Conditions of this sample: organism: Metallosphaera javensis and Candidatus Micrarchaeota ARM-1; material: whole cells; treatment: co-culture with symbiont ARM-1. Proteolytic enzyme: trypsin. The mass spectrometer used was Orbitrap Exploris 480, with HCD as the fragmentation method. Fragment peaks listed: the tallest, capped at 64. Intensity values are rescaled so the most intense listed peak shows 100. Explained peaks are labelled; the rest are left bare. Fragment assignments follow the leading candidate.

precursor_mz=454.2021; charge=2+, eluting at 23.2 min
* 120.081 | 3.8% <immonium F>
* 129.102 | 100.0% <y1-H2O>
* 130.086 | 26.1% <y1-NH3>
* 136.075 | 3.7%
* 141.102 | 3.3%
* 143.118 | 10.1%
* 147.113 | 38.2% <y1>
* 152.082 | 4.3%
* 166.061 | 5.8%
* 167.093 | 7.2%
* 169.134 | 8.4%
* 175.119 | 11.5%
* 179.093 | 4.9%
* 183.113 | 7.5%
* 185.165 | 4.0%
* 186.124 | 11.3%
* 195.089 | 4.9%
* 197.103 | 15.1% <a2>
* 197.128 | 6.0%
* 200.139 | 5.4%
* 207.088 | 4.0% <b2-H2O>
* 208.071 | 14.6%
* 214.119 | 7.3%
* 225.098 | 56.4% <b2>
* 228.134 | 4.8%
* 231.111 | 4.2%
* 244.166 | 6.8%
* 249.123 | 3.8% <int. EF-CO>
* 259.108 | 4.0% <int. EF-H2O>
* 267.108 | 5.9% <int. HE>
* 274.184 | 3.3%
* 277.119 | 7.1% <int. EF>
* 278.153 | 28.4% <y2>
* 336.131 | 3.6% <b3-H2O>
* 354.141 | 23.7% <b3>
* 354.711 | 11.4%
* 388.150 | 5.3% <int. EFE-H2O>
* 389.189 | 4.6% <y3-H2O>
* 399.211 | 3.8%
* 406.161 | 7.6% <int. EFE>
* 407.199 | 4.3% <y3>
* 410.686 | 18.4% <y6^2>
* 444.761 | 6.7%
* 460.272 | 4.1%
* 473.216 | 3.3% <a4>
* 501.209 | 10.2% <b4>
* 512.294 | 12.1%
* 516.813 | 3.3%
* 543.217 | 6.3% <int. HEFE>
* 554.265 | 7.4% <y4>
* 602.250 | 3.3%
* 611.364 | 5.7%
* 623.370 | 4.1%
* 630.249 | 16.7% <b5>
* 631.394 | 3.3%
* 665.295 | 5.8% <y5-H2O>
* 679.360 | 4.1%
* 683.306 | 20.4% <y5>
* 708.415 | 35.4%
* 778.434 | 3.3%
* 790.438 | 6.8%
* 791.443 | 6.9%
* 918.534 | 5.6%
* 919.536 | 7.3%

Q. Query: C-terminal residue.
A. K = lysine.

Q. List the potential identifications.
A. SHEFEMK [0.99]

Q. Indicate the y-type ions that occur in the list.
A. y1, y2, y3, y4, y5 and y6.

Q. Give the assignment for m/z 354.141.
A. Peak at m/z 354.141, assigned b3: the first 3 residues (SHE), charge 1+.

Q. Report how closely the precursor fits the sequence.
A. Computed m/z 454.2026, giving -1.0 ppm error.